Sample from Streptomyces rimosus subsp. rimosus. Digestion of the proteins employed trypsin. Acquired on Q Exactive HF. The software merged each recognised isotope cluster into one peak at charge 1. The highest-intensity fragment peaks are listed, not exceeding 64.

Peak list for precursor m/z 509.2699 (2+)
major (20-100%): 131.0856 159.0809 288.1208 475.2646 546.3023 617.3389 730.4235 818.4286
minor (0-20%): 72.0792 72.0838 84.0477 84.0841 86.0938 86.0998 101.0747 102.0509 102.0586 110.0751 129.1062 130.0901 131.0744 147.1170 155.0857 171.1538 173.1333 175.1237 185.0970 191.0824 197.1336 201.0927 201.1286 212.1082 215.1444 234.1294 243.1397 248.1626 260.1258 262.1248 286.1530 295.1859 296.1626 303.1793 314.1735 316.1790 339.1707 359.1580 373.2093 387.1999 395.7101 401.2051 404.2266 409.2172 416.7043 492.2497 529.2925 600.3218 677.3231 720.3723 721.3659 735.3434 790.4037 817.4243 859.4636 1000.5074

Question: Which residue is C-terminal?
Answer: R, that is, arginine.

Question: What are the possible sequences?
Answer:
1. SAEIAAATGAR [very high]

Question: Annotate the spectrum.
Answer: 260.1258 is a3 | 286.1530 is y3-NH3 | 288.1208 is b3 | 296.1626 is internal AEI-H2O | 303.1793 is y3 | 314.1735 is internal AEI | 373.2093 is a4 | 387.1999 is y4-NH3 | 401.2051 is b4 | 404.2266 is y4 | 475.2646 is y5 | 546.3023 is y6 | 617.3389 is y7 | 730.4235 is y8 | 859.4636 is y9